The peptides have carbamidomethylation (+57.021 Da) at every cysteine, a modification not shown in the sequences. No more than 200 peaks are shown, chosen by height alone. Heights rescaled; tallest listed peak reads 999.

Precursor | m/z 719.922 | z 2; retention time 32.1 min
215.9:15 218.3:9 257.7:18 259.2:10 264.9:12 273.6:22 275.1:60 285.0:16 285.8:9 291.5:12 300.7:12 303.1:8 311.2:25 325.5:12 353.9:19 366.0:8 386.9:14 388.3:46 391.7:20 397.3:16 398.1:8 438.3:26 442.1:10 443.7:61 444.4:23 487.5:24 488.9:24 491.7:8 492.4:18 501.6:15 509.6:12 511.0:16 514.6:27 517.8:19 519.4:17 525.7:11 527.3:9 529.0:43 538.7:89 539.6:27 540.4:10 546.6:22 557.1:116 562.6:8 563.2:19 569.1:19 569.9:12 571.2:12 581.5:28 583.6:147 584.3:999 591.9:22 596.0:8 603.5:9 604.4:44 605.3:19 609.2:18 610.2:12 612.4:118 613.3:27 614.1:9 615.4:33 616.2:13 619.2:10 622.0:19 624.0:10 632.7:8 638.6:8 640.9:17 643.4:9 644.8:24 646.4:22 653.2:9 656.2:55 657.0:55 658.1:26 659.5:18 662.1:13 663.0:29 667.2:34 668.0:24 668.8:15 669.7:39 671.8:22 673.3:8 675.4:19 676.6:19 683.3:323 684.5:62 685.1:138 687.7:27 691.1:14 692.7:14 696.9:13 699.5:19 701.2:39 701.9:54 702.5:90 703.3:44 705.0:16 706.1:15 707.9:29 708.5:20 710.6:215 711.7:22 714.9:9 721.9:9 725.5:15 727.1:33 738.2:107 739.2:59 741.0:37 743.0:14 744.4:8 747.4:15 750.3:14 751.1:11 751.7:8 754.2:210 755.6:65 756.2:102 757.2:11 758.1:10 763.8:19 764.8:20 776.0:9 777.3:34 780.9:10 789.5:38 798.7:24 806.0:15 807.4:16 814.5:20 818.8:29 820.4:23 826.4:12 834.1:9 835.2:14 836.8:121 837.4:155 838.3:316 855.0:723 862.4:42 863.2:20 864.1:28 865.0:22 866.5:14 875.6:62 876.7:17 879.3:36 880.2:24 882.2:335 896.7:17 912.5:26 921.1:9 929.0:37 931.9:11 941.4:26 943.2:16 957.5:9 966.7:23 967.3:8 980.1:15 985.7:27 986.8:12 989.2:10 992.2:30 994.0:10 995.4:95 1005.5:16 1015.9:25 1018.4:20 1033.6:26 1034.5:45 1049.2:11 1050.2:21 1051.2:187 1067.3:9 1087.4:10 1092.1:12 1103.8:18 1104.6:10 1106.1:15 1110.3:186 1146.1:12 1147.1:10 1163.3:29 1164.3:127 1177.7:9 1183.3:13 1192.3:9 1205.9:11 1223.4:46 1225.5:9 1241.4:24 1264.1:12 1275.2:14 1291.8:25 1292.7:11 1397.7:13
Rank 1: NTLDIQAVPVIQK (high)
Modifications: none
Chemical formula: C64H111N17O20
From protein: 3-deoxy-D-arabinoheptulosonate-7-phosphate synthase (C8U37_10596, A0A2T5IN00)
Position in protein: 248-260
Protein's organism: Trichococcus patagoniensis
Residues the ladder does not order: N1-T2, P9-V10, Q12-K13
Peak annotations:
| m/z | ion |
|---|---|
| 275.1 | y2 |
| 584.3 | y5 |
| 683.3 | y6 |
| 754.2 | y7 |
| 882.2 | y8 |
| 995.4 | y9 |
| 1110.3 | y10 |
| 1223.4 | y11 |
| 612.4 | y11 2+ |
| 557.1 | b5 |
| 685.1 | b6 |
| 756.2 | b7 |
| 1051.2 | b10 |
| 1164.3 | b11 |
| 667.2 | b6-H2O |
| 738.2 | b7-H2O |
| 837.4 | b8-H2O |
| 838.3 | b8-NH3 |
| 529.0 | a5 |
| 710.6 | prec-H2O 2+ |
| 684.5 | y6 M+1 |
| 757.2 | b7 M+1 |

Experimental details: The sample analysed here came from Trichococcus patagoniensis. Recorded for this sample: strain: DSM 18806T; material: cells; treatment: growth at 0 °C; extract: French press lysate, in-gel tryptic digest; fraction: gel slice c. Digested with trypsin. For these measurements the instrument was LTQ Orbitrap and fragmentation was done by CID. Fragment masses are of low resolution, good to about 0.5 m/z.